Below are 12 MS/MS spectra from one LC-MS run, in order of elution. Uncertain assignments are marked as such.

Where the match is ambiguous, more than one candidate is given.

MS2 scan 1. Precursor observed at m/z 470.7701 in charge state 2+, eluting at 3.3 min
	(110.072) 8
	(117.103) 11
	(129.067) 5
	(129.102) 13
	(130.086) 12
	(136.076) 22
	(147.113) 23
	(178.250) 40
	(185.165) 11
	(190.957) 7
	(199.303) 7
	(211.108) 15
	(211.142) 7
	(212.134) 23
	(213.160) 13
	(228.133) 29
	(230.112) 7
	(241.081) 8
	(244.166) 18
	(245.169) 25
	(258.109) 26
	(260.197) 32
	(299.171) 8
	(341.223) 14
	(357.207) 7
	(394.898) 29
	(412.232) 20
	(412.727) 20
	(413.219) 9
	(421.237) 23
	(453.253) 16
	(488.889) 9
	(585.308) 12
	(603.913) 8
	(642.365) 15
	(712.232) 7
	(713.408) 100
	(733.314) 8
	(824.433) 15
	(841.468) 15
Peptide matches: {"VQAQRPNK": "favoured, 70%", "another sequence or form": "outside chance, 30%"}
Interpreted peaks:
129.102 y1-H2O
130.086 y1-NH3
147.113 y1
211.108 b2-NH3
228.133 b2
299.171 b3
357.207 y6(2+)
412.727 y7-NH3(2+)
421.237 y7(2+)
642.365 y5
713.408 y6
824.433 y7-NH3
841.468 y7

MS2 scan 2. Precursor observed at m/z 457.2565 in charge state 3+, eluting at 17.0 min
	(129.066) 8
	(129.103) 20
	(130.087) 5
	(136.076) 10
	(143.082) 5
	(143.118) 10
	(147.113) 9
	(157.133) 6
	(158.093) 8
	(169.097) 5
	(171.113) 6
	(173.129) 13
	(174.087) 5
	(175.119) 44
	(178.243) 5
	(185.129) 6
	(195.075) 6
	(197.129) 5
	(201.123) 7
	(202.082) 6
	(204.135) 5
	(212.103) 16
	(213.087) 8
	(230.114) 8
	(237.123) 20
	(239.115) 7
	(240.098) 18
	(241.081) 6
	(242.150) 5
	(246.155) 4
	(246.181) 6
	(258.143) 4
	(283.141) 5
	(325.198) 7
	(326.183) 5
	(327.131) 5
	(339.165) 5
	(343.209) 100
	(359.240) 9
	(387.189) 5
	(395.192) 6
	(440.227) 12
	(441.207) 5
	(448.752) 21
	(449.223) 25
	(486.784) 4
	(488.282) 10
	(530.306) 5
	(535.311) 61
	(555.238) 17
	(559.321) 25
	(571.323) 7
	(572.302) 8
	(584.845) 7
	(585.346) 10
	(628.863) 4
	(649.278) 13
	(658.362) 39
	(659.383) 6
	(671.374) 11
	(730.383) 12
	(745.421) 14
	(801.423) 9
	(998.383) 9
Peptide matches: {"NSVPARPATISTR": "probable, 90%"}
Interpreted peaks:
158.093 y1-NH3
174.087 a2
175.119 y1
202.082 b2
283.141 b3-H2O
325.198 int. PAR
486.784 y9(2+)
535.311 y10(2+)
559.321 y5-H2O
584.845 y11(2+)
585.346 y11(2+) 13C
745.421 y7

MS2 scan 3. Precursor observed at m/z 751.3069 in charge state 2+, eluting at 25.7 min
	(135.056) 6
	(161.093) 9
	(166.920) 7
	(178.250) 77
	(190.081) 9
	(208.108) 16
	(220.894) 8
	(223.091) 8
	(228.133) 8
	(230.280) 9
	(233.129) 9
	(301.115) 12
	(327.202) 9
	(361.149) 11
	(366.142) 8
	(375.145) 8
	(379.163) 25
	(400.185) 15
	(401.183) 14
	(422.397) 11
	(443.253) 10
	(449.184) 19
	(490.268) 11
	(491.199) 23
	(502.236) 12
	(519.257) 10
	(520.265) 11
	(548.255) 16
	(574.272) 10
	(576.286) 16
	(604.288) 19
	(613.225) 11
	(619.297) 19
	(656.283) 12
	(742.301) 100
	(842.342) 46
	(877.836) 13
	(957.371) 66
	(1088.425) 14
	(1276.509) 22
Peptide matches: {"QPSTMDGETYC(+57.02)GR": "probable, 90%"}
Interpreted peaks:
208.108 b2-H2O
375.145 y3-NH3
656.283 y5
742.301 precursor-H2O(2+)
842.342 y7
957.371 y8
1088.425 y9
1276.509 y11

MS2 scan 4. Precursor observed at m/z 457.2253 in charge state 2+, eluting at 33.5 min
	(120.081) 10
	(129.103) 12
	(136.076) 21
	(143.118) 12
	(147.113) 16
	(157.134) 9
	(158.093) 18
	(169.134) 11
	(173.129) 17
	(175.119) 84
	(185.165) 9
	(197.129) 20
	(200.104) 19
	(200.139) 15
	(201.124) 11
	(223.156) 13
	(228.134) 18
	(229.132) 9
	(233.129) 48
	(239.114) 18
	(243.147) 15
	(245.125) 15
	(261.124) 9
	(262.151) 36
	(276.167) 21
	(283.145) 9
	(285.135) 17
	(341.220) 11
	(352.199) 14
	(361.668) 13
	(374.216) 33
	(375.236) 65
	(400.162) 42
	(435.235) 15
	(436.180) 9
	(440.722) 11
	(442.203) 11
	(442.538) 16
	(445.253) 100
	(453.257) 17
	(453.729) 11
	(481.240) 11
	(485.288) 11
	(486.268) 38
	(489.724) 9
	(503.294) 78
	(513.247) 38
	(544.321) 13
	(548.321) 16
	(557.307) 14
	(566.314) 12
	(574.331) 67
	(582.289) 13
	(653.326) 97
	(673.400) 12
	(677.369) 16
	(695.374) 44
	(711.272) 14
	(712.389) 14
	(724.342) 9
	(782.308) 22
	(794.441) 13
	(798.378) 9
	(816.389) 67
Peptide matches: no confident match
Seems to contain ions of: LTHTLEVAQISR, 3+, precursor 456.59. Ions: y1 175.119, y2 262.151, b3 352.199, y3 375.236, y4 503.294, y5 574.331, y6 673.400, b6 695.374, b7 794.441

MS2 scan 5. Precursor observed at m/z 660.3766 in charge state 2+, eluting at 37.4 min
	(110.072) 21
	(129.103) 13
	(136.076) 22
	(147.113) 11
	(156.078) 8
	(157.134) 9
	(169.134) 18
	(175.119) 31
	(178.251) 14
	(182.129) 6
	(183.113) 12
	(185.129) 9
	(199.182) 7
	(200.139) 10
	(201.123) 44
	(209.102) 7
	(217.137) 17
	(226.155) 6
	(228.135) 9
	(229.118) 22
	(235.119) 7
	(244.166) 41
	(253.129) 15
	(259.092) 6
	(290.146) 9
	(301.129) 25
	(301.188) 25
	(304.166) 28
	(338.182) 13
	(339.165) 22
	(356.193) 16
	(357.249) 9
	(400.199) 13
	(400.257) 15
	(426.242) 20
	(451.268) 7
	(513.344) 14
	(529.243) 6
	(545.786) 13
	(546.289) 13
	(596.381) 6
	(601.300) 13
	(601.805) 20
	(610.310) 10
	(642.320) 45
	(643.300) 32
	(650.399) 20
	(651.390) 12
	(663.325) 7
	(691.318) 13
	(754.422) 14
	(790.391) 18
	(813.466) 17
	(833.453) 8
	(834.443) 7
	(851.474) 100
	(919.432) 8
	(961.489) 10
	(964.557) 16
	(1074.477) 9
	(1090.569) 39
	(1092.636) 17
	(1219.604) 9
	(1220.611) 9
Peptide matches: {"QVQLPPGQVPTR": "probable, 90%"}
Interpreted peaks:
175.119 y1
200.139 a2
228.135 b2
338.182 b3-H2O
339.165 b3-NH3
356.193 b3
426.242 y8(2+)
451.268 b4-H2O
754.422 y7
834.443 y8-NH3
851.474 y8
964.557 y9

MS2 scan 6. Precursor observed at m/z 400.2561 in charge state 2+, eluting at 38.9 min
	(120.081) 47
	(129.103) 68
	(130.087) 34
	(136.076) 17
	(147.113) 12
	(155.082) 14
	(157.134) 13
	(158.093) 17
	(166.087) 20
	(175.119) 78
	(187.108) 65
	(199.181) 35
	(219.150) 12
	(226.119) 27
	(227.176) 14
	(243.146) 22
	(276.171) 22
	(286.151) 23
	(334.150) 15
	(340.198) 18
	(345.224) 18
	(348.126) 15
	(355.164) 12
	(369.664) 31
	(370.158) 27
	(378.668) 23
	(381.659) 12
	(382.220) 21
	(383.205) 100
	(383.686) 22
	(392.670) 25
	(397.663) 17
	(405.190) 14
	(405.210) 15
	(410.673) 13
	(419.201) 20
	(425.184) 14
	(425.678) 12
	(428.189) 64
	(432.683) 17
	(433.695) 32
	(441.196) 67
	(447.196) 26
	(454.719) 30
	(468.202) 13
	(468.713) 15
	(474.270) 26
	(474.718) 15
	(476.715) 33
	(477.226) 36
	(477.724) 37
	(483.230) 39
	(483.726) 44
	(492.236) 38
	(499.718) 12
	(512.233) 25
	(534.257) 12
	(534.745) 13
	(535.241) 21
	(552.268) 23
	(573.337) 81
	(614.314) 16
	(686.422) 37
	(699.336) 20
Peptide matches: not identified

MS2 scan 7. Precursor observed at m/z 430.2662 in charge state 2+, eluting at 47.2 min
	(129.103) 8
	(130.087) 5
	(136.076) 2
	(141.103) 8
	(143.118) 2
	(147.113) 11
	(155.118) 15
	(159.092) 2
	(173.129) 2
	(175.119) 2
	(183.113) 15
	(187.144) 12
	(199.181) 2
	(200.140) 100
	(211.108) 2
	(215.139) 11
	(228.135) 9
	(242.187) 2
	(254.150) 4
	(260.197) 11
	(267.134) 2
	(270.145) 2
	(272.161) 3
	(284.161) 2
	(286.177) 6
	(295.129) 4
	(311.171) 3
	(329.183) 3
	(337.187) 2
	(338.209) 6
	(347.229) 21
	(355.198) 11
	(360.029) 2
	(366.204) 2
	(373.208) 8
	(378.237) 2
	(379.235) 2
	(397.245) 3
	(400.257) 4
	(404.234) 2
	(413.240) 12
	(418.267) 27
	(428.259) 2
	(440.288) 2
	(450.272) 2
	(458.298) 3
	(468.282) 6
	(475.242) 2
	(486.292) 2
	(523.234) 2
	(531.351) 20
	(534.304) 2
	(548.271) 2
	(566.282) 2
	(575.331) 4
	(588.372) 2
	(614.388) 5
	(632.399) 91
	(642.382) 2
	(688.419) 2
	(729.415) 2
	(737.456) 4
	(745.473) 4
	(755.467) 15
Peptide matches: {"NITLASLK": "secure, 99%"}
Interpreted peaks:
129.103 y1-H2O
130.087 y1-NH3
147.113 y1
187.144 int. IT-CO
200.140 a2
211.108 b2-NH3
215.139 int. IT
228.135 b2
242.187 y2-H2O
254.150 int. LAS-H2O
260.197 y2
272.161 int. LAS
286.177 int. TLA
311.171 b3-H2O
329.183 b3
347.229 y3
373.208 int. TLAS
400.257 y4-H2O
418.267 y4
531.351 y5
614.388 y6-H2O
632.399 y6

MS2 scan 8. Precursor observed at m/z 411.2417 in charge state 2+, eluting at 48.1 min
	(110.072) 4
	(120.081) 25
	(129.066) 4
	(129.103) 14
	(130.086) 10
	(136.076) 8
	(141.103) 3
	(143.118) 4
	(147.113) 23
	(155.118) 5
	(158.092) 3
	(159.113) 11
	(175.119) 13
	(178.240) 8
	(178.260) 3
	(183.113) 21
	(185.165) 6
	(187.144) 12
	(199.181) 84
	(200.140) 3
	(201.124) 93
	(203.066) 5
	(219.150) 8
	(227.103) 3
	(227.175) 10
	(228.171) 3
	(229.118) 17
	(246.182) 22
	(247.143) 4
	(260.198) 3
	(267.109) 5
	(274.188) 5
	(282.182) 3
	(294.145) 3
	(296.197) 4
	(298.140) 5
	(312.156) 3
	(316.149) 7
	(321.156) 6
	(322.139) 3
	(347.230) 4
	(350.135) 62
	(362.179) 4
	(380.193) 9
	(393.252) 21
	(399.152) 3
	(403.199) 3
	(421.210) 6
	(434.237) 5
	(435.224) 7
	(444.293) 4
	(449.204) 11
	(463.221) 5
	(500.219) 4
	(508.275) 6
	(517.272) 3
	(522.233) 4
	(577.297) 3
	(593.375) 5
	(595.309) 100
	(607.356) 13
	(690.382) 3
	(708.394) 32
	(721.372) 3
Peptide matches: {"LISDFVK": "secure, 99%"}
Interpreted peaks:
120.081 imm(F)
129.103 y1-H2O
130.086 y1-NH3
147.113 y1
183.113 int. IS-H2O
199.181 a2
201.124 int. IS
203.066 int. SD
219.150 int. FV-CO
227.175 b2
228.171 y2-H2O
246.182 y2
247.143 int. FV
296.197 b3-H2O
298.140 int. ISD-H2O
316.149 int. ISD
350.135 int. SDF
393.252 y3
449.204 int. SDFV
463.221 int. ISDF
508.275 y4
577.297 y5-H2O
595.309 y5
690.382 y6-H2O
708.394 y6

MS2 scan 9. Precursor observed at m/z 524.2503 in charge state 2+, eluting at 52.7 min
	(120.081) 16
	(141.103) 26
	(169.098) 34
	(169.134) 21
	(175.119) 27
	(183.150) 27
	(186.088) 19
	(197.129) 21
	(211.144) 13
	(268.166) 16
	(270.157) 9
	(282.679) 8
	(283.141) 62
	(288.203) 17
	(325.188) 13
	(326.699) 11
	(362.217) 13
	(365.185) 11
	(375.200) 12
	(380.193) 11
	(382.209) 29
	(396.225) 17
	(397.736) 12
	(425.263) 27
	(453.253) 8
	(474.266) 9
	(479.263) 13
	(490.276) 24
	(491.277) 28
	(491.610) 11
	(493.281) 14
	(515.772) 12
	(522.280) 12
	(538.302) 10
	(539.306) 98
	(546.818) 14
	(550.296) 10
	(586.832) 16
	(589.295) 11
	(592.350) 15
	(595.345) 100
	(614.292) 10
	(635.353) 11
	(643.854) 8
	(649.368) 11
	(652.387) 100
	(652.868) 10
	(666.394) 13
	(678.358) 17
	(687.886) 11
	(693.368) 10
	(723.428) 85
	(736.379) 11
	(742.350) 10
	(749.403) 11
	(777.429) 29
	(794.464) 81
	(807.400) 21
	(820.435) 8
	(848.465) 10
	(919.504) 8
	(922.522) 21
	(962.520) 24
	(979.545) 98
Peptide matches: {"GTFQEFYR": "uncertain, 50%", "another sequence or form": "uncertain, 50%"}
Interpreted peaks:
120.081 imm(F)
175.119 y1
614.292 y4
742.350 y5
Probable second peptide in the scan: VPANPLGQAAINHLR, 3+, precursor 524.30. Ions: b2 197.129, b3 268.166, y2 288.203, b4 382.209, y3 425.263, b5 479.263, y4 539.306, b7 649.368, y5 652.387, y6 723.428, b8 777.429, y7 794.464, b9 848.465, b10 919.504, y8 922.522, y9 979.545

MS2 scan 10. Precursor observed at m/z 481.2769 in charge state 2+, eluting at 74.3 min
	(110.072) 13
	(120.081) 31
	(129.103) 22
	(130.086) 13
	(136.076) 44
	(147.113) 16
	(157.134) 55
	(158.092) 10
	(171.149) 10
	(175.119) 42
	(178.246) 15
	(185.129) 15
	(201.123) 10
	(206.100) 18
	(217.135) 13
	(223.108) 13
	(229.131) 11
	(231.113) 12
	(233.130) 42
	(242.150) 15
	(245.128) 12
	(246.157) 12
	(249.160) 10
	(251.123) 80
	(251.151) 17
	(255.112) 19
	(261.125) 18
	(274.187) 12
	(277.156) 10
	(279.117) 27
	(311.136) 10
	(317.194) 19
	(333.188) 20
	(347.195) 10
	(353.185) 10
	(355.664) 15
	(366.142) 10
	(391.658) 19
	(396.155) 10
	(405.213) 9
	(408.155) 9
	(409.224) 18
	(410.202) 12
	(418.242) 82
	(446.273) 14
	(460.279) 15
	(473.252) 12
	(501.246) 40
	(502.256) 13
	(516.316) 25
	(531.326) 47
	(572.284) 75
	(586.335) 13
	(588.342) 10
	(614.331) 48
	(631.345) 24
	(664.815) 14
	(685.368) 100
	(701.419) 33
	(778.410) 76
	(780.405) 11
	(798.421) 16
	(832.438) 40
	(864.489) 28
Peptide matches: unidentified
Seems to contain ions of: SYLHIPSIITAAR, 3+, precursor 481.28. Ions: y1 175.119, y2 246.157, y3 317.194, y4 418.242, b4 501.246, y5 531.326, b5 614.331

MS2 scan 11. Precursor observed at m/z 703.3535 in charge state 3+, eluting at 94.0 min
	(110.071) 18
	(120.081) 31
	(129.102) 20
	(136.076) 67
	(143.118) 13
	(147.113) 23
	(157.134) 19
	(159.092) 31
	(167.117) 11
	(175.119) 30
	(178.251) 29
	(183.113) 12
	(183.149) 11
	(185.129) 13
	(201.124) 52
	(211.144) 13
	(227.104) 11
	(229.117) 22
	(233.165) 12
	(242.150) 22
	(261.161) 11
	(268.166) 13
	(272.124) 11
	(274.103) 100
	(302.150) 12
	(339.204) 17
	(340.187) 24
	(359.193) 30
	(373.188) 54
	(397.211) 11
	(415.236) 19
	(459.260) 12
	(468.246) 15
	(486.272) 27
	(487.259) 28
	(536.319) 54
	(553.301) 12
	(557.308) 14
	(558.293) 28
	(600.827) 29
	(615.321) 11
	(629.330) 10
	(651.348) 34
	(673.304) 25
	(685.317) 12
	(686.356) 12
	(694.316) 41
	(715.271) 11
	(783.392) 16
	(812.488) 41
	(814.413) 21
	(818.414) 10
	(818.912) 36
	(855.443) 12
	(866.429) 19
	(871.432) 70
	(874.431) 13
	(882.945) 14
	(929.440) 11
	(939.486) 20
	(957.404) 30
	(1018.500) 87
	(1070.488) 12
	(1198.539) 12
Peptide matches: not identified
Seems to contain ions of: DTMEHTLELQVPLQVDLK, 3+, precursor 703.70. Ions: y1 147.113, b6 715.271, y7 812.488, b8 957.404, b9 1070.488, b10 1198.539

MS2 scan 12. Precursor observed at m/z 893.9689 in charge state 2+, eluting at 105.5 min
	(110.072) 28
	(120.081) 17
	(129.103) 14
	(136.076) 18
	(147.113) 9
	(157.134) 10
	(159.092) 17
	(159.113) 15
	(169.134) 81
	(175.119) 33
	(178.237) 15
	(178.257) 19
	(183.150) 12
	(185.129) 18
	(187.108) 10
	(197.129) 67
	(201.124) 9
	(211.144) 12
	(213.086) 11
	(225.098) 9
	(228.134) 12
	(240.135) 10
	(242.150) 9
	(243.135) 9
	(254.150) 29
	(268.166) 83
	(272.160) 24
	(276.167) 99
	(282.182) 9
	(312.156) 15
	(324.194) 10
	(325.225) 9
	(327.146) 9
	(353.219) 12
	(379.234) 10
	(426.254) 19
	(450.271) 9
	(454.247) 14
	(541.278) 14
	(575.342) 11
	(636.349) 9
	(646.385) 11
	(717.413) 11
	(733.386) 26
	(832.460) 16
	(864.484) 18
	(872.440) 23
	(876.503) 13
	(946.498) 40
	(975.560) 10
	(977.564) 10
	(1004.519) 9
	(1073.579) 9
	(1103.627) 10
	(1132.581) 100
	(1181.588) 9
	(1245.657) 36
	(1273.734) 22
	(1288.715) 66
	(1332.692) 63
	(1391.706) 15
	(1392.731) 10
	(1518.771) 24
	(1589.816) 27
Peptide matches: unassigned
Seems to contain ions of: LASVQPDVIFAASLLDK, 2+, precursor 894.00. Ions: y1 147.113, b2 185.129, b3 272.160, y5 575.342, y7 717.413, y8 864.484, y9 977.564, y12 1288.715

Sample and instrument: The sample was taken from Moorella thermoacetica ATCC 39073. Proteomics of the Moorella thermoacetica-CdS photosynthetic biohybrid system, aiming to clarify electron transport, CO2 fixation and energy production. The sample: strain: ATCC 39073. Protein cleavage by trypsin. Measured on Orbitrap Fusion Lumos (HCD).